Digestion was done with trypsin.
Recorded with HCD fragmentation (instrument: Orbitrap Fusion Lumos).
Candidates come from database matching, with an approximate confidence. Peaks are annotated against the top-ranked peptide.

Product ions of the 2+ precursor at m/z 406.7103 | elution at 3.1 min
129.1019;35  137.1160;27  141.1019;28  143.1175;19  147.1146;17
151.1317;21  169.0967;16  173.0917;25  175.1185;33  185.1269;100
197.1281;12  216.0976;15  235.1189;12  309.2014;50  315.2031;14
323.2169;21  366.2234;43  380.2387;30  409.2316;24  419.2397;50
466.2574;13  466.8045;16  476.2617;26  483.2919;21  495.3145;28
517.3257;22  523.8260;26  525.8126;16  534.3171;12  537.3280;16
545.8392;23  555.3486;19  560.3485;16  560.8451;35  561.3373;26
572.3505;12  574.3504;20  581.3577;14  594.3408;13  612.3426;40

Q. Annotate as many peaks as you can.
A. 173.0917 [a2], 185.1269 [y1], 466.2574 [y4-NH3], 483.2919 [y4], 612.3426 [y5]

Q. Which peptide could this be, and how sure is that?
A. AEEQAVR(+10)
Probability correct: 95%
Close rivals: nothing close